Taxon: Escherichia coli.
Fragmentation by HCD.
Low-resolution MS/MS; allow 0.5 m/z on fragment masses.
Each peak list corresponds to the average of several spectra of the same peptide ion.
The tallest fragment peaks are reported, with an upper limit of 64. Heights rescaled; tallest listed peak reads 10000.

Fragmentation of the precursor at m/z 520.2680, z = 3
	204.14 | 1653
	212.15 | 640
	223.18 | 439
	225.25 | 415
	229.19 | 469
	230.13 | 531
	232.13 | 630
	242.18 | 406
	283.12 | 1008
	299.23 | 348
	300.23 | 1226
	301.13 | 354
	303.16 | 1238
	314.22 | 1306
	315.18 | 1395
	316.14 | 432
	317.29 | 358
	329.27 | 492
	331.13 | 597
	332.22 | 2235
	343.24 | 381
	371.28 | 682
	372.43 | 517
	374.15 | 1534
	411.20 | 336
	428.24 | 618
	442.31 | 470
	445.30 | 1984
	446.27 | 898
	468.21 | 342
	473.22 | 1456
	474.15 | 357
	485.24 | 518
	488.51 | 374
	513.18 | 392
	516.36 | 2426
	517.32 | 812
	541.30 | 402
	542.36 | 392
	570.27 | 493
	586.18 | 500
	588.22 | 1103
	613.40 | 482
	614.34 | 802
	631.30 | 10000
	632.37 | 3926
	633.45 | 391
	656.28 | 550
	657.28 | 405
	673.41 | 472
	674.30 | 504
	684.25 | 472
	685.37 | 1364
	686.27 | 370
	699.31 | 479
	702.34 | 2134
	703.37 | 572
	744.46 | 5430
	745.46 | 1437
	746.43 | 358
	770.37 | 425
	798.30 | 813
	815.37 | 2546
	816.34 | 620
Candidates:
* AAC(+57.02)AVDNLIDALQGK: near certain, 99%
Modified residues: carbamidomethylation on C3 | Elemental formula: C65H111N19O23S | Share of listed intensity explained: 67%
Explained peaks:
y6: 631.30
y7 or y14++: 744.46
y6 isotope: 632.37
b8: 815.37
y5: 516.36
y3: 332.22
b7: 702.34
y4: 445.30
y2: 204.14
b4: 374.15
b5: 473.22
y3-NH3: 315.18
y3-H2O: 314.22
b3: 303.16
b6: 588.22
y5 isotope: 517.32
b12++ or y6-NH3: 614.34
b8 isotope: 816.34
y4-NH3: 428.24
b7 isotope: 703.37
b6-H2O: 570.27
b7-H2O: 684.25
b5 isotope: 474.15